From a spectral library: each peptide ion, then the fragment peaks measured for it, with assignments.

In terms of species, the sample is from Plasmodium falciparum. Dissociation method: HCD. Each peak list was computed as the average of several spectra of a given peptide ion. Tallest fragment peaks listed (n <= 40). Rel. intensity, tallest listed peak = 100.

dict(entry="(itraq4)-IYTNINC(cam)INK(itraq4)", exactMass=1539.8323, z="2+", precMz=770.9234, msms={110.071: 10, 136.061: 13, 136.075: (19, "Y immonium"), 138.054: 16, 145.109: (66, "tag ion"), 148.894: 11, 148.900: 13, 148.907: 21, 148.927: 26, 148.934: 15, 148.939: 10, 216.146: 17, 230.198: (10, "a1"), 246.192: 10, 258.193: (14, "b1"), 291.214: (100, "y1"), 388.231: (36, "y2-NH3"), 404.300: 29, 405.257: (89, "y2"), 421.254: (11, "b2"), 429.258: 33, 504.293: (61, "b3-H2O"), 518.340: (46, "y3"), 549.315: 20, 567.362: 16, 608.350: (45, "a4"), 618.339: (34, "b4-H2O"), 636.346: (88, "b4"), 678.373: (53, "y4"), 749.434: (39, "b5"), 762.408: (38, "prec-NH3++"), 775.388: (16, "y5-NH3"), 792.415: (76, "y5"), 794.488: 11, 863.474: (13, "b6"), 905.501: (22, "y6"), 950.579: 16, 1019.544: (20, "y7"), 1113.547: 13, 1120.591: (17, "y8")})
Match confidence: confident

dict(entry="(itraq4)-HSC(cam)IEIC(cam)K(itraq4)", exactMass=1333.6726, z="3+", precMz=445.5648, msms={102.056: (21, "E immonium"), 110.072: (30, "H immonium"), 129.103: 13, 130.087: 8, 133.044: (21, "C(cam) immonium"), 136.077: 10, 143.119: 47, 145.109: (40, "tag ion"), 147.114: 8, 175.120: 17, 193.619: 12, 197.130: 10, 198.125: 9, 210.611: 9, 215.141: 8, 219.617: 7, 228.184: 8, 242.119: 11, 251.124: 39, 259.155: 9, 265.121: (19, "b3++"), 282.171: (12, "b1"), 291.217: (100, "y1"), 307.667: 18, 340.718: 17, 341.021: 8, 359.032: 17, 369.203: (9, "b2"), 378.250: 28, 434.223: (7, "y2-NH3"), 438.226: 24, 451.250: (82, "y2"), 493.278: 9, 501.241: (9, "a3"), 529.236: (29, "b3"), 551.311: 7, 564.335: (21, "y3"), 642.321: (8, "b4"), 675.368: (11, "y4-H2O"), 771.365: (9, "b5")})
Match confidence: confident

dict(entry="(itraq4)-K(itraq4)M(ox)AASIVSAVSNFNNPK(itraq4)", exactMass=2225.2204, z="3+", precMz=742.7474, msms={136.076: 27, 145.109: (14, "tag ion"), 235.119: 23, 291.215: (60, "y1"), 336.057: 13, 353.712: (14, "b4++"), 356.224: 13, 388.223: (35, "b5-H2O++"), 388.267: (100, "y2"), 390.284: 14, 397.228: (33, "b5++"), 435.749: 9, 439.774: 23, 444.764: (22, "b6-H2O++"), 453.769: (22, "b6++"), 458.249: 10, 490.591: 9, 502.311: (18, "y3"), 503.305: (34, "b7++"), 505.817: 10, 537.815: (78, "b8-H2O++"), 546.820: (28, "b8++"), 571.334: 15, 573.333: (43, "b9-H2O++"), 582.343: (12, "b9++"), 588.348: 9, 589.382: 13, 616.353: (27, "y4"), 666.851: 17, 670.398: 11, 676.412: 11, 733.432: 26, 735.384: 11, 744.401: 11, 763.423: (11, "y5"), 775.437: (13, "b5-H2O"), 783.910: 26, 870.487: 9, 906.533: (9, "b6"), 964.495: (18, "y7")})
Match confidence: confident